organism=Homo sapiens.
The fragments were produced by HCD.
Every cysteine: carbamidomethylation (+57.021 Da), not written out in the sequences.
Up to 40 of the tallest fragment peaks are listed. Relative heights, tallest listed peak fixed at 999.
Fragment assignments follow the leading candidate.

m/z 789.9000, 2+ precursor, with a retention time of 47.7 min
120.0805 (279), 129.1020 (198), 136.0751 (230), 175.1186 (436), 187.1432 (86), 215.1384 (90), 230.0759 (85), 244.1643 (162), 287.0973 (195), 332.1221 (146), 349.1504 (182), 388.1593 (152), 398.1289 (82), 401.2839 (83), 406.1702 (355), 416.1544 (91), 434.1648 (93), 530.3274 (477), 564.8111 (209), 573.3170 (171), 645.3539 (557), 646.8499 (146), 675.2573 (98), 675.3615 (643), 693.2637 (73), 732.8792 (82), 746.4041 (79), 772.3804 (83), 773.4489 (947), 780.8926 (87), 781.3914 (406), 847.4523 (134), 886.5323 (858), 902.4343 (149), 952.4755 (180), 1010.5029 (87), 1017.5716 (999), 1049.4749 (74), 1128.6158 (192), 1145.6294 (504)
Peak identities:
- y1 +R, 175.1186
- y3 +LL, 401.2839
- y4 +E, 530.3274
- y5 +D, 645.3539
- y6 +K, 773.4489
- y7 +I, 886.5323
- y8 +M, 1017.5716
- y9 +Q, 1145.6294
- y9++, 573.3170
- y10++ +F, 646.8499
- y11++ +G, 675.3615
- y12++ +D, 732.8792
- b3 +GGD, 230.0759
- b4 +G, 287.0973
- b5 +F, 434.1648
- b7 +QM, 693.2637
- b10 +IKD, 1049.4749
- y9-NH3++, 564.8111
- b5-H2O, 416.1544
- b7-H2O, 675.2573
- a5, 406.1702
- parent-H2O++, 780.8926
- parent-NH3++, 781.3914
- F immonium, 120.0805
First choice: GGDGFQMIKDELLR
Assignment confidence: almost certain
Alternative assignments: nothing close
Modifications: none
Elemental formula: C68H111N19O22S
Precursor error: -1.1 ppm
Explained intensity: 78%
Source protein: 5'-nucleotidase (NT5E, P21589)
Residues: 504-517
Measured neutral mass: 1577.785 Da
Order taken from the database: none